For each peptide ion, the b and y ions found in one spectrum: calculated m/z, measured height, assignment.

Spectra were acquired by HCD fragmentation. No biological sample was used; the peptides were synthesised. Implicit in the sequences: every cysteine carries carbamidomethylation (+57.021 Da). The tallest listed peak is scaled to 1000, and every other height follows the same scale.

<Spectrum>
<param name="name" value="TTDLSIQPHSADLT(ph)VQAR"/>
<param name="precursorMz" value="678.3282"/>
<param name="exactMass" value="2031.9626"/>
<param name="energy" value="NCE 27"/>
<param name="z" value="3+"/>
<mz>203.1026 318.1296 374.2146 431.2137 473.2831 518.2457 637.7981 701.8274 758.3694 801.8854 858.4274 882.4081 894.4142 915.9409 1040.4772 1274.5889</mz>
<height>550 510 200 110 130 100 560 110 350 780 470 90 150 1000 140 210</height>
<ion>"b2+" "b3+" "y3+" "b4+" "y4+" "b5+" "y11++" "y12++" "y13++" "y14++" "y15++" "y7+" "b16++" "y16++" "y9+" "y11+"</ion>
</Spectrum>

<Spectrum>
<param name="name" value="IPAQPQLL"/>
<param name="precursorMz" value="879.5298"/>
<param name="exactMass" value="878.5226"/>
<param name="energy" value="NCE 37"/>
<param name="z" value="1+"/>
<mz>132.1019 211.1441 245.1860 282.1812 373.2445 410.2398 470.2973 635.3511 766.4457</mz>
<height>241 981 167 907 185 1000 926 222 74</height>
<ion>"y1+" "b2+" "y2+" "b3+" "y3+" "b4+" "y4+" "b6+" "y7+"</ion>
</Spectrum>

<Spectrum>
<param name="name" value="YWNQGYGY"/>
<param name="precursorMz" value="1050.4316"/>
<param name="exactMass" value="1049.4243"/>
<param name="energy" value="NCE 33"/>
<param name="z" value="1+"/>
<mz>182.0812 239.1026 350.1499 402.1660 459.1874 464.1928 592.2514 649.2729 701.2889 812.3362</mz>
<height>50 240 1000 120 40 360 90 170 60 50</height>
<ion>"y1+" "y2+" "b2+" "y3+" "y4+" "b3+" "b4+" "b5+" "y6+" "b6+"</ion>
</Spectrum>

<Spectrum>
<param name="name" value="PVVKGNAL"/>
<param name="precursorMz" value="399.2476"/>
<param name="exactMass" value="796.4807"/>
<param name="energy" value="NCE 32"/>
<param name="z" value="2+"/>
<mz>132.1019 197.1284 203.1390 296.1969 298.1818 317.1819 502.2984 595.3562 601.3668 666.3933 700.4352</mz>
<height>590 1000 290 140 60 40 460 110 620 120 370</height>
<ion>"y1+" "b2+" "y2+" "b3+" "b6++" "y3+" "y5+" "b6+" "y6+" "b7+" "y7+"</ion>
</Spectrum>

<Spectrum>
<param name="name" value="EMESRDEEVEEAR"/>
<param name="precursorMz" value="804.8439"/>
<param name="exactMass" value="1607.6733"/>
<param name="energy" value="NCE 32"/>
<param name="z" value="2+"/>
<mz>175.1190 246.1561 261.0904 375.1987 504.2412 603.3097 610.2811 633.2661 674.8024 732.3522 740.3226 748.2930 861.3948 877.3356 976.4218 1006.3782 1105.4467 1234.4893 1363.5319 1434.5690</mz>
<height>420 1000 50 220 160 200 620 60 50 170 300 140 240 60 260 230 120 190 290 40</height>
<ion>"y1+" "y2+" "b2+" "y3+" "y4+" "y5+" "y10++" "b5+" "y11++" "y6+" "y12++" "b6+" "y7+" "b7+" "y8+" "b8+" "b9+" "b10+" "b11+" "b12+"</ion>
</Spectrum>

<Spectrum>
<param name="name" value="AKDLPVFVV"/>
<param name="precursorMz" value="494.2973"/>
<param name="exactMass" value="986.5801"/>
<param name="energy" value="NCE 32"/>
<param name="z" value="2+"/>
<mz>118.0863 200.1394 217.1547 263.1552 312.6894 315.1663 364.2231 386.2236 428.2504 435.7578 525.3031 560.3442 624.3715 771.4399 870.5084</mz>
<height>360 60 440 50 30 110 30 70 220 10 100 60 680 1000 150</height>
<ion>"y1+" "b2+" "y2+" "b5++" "b6++" "b3+" "y3+" "b7++" "b4+" "b8++" "b5+" "y5+" "b6+" "b7+" "b8+"</ion>
</Spectrum>

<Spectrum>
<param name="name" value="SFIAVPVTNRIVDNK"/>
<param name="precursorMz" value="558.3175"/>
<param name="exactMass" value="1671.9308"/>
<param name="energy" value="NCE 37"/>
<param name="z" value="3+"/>
<mz>147.1128 235.1077 261.1557 348.1918 376.1827 419.2289 475.2511 480.2671 529.8013 578.3276 627.8619 663.3804 744.4363 858.4792 959.5269 1058.5953 1155.6481</mz>
<height>150 550 460 220 110 80 40 20 20 1000 100 20 10 40 310 110 420</height>
<ion>"y1+" "b2+" "y2+" "b3+" "y3+" "b4+" "y4+" "y8++" "y9++" "y10++" "y11++" "y12++" "y6+" "y7+" "y8+" "y9+" "y10+"</ion>
</Spectrum>

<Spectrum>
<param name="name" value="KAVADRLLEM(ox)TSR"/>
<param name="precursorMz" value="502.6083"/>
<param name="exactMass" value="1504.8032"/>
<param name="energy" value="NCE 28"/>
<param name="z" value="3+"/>
<mz>175.1190 200.1394 299.2078 498.7955 510.2341 511.2766 568.7900 572.3132 604.3086 622.8370 639.2767 653.8428 689.3614</mz>
<height>30 40 20 20 20 50 40 70 270 30 30 650 1000</height>
<ion>"y1+" "b2+" "b3+" "b9++" "y4+" "y8++" "y9++" "b10++" "y10++" "b11++" "y5+" "y11++" "y12++"</ion>
</Spectrum>

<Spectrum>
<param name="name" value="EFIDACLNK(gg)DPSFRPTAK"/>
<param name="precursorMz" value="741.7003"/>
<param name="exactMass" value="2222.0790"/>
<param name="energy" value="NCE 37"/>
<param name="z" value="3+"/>
<mz>147.1128 218.1499 277.1183 416.2504 452.2560 572.3515 603.2846 630.8384 687.8599 719.4199 744.4019 806.4519 824.4172 859.9358 903.5047 917.4492 1018.5316 1260.6696 1374.7124 1487.7965</mz>
<height>50 30 150 80 100 50 20 20 30 50 20 90 20 10 1000 20 160 70 70 20</height>
<ion>"y1+" "y2+" "b2+" "y4+" "y8++" "y5+" "b9++" "y10++" "y11++" "y6+" "y12++" "y7+" "y13++" "y14++" "y8+" "y15++" "y9+" "y10+" "y11+" "y12+"</ion>
</Spectrum>

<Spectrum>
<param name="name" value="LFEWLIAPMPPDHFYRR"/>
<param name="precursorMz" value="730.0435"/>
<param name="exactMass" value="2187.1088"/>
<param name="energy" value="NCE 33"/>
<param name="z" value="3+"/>
<mz>175.1190 261.1598 389.7090 390.2024 544.2752 576.2817 609.7955 641.3518 658.3218 689.3657 693.8404 750.3824 778.4107 806.9245 893.4377 899.9641 964.4854 990.4904 1038.0197 1087.5432 1315.6365</mz>
<height>200 490 190 390 510 170 60 20 880 100 860 1000 430 540 20 400 300 20 70 70 20</height>
<ion>"y1+" "b2+" "y5++" "b3+" "y8++" "b4+" "y9++" "y4+" "y10++" "b5+" "y11++" "y12++" "y5+" "y13++" "y6+" "y14++" "y15++" "y7+" "y16++" "y8+" "y10+"</ion>
</Spectrum>

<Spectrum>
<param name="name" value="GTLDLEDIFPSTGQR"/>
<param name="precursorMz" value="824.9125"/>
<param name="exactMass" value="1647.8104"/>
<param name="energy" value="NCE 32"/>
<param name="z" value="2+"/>
<mz>159.0764 175.1190 272.1605 360.1990 387.1874 461.2467 500.2715 548.2787 629.3141 645.3315 744.3410 792.3999 857.4251 905.4839 1020.5109 1149.5535 1262.6376 1377.6644</mz>
<height>70 50 40 50 180 30 70 60 50 1000 60 820 40 270 460 420 150 120</height>
<ion>"b2+" "y1+" "b3+" "y3+" "b4+" "y4+" "b5+" "y5+" "b6+" "y6+" "b7+" "y7+" "b8+" "y8+" "y9+" "y10+" "y11+" "y12+"</ion>
</Spectrum>

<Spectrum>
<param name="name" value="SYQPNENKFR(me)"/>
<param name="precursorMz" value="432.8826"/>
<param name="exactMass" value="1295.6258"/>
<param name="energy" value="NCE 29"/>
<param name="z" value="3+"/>
<mz>189.1346 251.1026 289.6741 336.2030 354.1954 379.1612 411.2169 459.7432 464.2980 523.7725 578.3409 707.3835 821.4265 918.4792</mz>
<height>350 140 40 190 20 20 170 1000 100 20 200 170 280 60</height>
<ion>"y1+" "b2+" "y4++" "y2+" "y5++" "b3+" "y6++" "y7++" "y3+" "y8++" "y4+" "y5+" "y6+" "y7+"</ion>
</Spectrum>

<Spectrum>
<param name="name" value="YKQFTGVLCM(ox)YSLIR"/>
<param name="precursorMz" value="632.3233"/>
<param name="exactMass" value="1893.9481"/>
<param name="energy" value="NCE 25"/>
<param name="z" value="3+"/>
<mz>175.1190 288.2030 292.1656 326.1949 363.1845 399.7126 401.2871 412.7187 420.2242 469.2607 479.7279 488.3191 536.2699 549.2761 567.2925 585.8041 614.3149 622.7938 651.3824 664.8387 668.3402 704.3254 725.3617 738.3729 747.8414 798.4178 802.4022 804.3835 824.4301 866.4496 937.5142 958.4485 1071.5326 1097.5448 1227.6224 1244.5802</mz>
<height>300 178 200 44 11 156 200 122 100 111 1000 645 1000 111 111 56 244 111 800 189 178 44 167 44 22 667 67 22 700 22 311 700 211 44 22 22</height>
<ion>"y1+" "y2+" "b2+" "y5++" "b6++" "y6++" "y3+" "b7++" "b3+" "b8++" "y7++" "y4+" "y8++" "b9++" "b4+" "y9++" "y10++" "b10++" "y5+" "y11++" "b5+" "b11++" "b6+" "y12++" "b12++" "y6+" "y13++" "b13++" "b7+" "y14++" "b8+" "y7+" "y8+" "b9+" "y10+" "b10+"</ion>
</Spectrum>

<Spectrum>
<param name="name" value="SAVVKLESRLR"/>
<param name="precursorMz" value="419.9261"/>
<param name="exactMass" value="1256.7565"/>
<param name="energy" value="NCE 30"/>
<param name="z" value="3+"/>
<mz>159.0764 175.1190 258.1448 266.1717 288.2030 330.6930 357.2133 387.2350 451.2825 500.8167 531.3362 550.3510 585.8695 660.3787 727.4349 773.4628</mz>
<height>190 170 110 200 20 20 10 150 590 1000 20 730 100 20 20 20</height>
<ion>"b2+" "y1+" "b3+" "y4++" "y2+" "y5++" "b4+" "y6++" "y7++" "y8++" "y4+" "y9++" "y10++" "y5+" "b7+" "y6+"</ion>
</Spectrum>